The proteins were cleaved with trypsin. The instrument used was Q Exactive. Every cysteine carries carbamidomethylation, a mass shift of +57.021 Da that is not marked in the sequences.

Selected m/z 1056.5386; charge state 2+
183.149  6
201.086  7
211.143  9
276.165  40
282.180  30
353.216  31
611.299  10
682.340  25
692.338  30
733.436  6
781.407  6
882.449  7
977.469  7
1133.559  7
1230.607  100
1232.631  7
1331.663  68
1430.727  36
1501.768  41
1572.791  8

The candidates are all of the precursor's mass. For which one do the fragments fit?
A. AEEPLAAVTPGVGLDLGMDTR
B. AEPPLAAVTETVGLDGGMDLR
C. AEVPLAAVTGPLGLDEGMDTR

A (AEEPLAAVTPGVGLDLGMDTR). In terms of matched b and y ions, the counts are 14 for A, 3 for B and 2 for C.

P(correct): 0.99
Interpreted peaks:
* 1230.607 = y12
* 1331.663 = y13
* 1501.768 = y15
* 276.165 = y2
* 1430.727 = y14
* 353.216 = internal PLAA
* 692.338 = y6
* 282.180 = internal PLA
* 682.340 = b7
* 611.299 = b6
* 211.143 = internal PL
* 1572.791 = y16
* 201.086 = b2
* 1133.559 = y11
* 977.469 = y9
* 882.449 = b9
* 183.149 = internal PL-CO
* 781.407 = b8